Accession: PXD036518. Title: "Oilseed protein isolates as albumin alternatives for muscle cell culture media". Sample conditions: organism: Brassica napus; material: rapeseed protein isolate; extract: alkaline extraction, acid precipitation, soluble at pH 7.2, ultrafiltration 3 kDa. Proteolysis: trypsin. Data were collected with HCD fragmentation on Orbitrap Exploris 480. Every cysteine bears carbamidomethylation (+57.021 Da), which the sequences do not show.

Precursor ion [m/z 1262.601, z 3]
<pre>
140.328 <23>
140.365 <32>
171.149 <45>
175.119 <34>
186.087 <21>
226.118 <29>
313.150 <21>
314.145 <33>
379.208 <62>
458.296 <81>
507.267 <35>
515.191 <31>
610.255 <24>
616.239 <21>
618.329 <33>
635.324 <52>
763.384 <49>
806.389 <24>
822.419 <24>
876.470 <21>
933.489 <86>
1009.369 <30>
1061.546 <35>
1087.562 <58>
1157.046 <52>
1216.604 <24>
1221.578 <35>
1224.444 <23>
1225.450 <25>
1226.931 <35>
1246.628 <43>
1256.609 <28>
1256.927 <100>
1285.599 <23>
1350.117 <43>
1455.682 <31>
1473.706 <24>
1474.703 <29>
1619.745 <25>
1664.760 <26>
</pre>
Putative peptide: PQSPQQRPPLLQQCCN[+0.9840]ELHQEEPLCVCPTLK
How sure: weak
Competing matches: PQSPQQRPPLLQ[+0.9840]QCCNELHQEEPLCVCPTLK, very weak; PQSPQQRPPLLQQ[+0.9840]CCNELHQEEPLCVCPTLK, very weak
Peak annotations, assuming the first: 226.12 b2, 313.15 b3, 379.21 LHQ internal, 458.30 y4, 618.33 y5, 822.42 b7, 1087.56 y9, 1157.05 b19^2, 1216.60 y10, 1256.93 precursor-NH3^3, 1285.60 b21^2, 1350.12 b22^2, 1455.68 y12-H2O, 1473.71 y12, 1474.70 y12+i, 1664.76 b27^2